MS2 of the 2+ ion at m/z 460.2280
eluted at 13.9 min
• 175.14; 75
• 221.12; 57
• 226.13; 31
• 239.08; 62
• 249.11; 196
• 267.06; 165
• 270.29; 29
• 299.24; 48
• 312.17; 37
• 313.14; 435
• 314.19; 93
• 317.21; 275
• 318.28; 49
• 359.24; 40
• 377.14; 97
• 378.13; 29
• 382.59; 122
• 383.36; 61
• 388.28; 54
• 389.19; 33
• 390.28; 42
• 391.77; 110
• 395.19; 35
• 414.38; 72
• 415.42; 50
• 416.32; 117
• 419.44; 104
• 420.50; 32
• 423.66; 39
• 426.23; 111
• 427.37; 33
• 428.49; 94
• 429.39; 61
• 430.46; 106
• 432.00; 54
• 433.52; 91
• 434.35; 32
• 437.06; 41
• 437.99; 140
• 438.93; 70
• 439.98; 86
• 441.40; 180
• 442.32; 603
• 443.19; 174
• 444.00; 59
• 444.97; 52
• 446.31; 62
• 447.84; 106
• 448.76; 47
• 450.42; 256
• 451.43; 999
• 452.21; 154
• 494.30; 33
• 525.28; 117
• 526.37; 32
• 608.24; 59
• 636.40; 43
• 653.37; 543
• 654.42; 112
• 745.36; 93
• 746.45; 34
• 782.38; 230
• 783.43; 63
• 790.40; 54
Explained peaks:
y_1 175.14
y_2 312.17
y_3 426.23
y_4 525.28
y_5 653.37
y_6 782.38
y_6(2+) 391.77
b_2 267.06
b_3 395.19
b_4 494.30
b_5 608.24
b_6 745.36
y_5-NH3 636.40
b_2-H2O 249.11
b_3-H2O 377.14
a_2 239.08
precursor-H2O(2+) 451.43
y_3 isotope 427.37
y_4 isotope 526.37
y_5 isotope 654.42
b_6 isotope 746.45
y_6 isotope 783.43
Best candidate: HEQVNHR 99%
Chemical formula: C37H58N16O12 | Error: -0.6 ppm | Explained intensity: 43% | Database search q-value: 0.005 | Protein: DNA topoisomerase 2-alpha (TOP2A, P11388) | Protein positions: 290-296 | Organism: Homo sapiens | Precursor neutral mass: 918.441 Da | Cleavage: one end was not made by the enzyme

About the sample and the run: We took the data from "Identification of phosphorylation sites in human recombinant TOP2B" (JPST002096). Sample species: Homo sapiens. Sample conditions: strain: HEK293 (protein source); material: recombinant deubiquitinated TOP2B protein, gel band; treatment: none (ERK storage buffer); method: nano C18 LC-MS/MS, LTQ-Orbitrap Velos Pro, CID top-10. Proteolysis: trypsin. Peptides were fragmented with CID. Fragment tolerance: 0.5 m/z.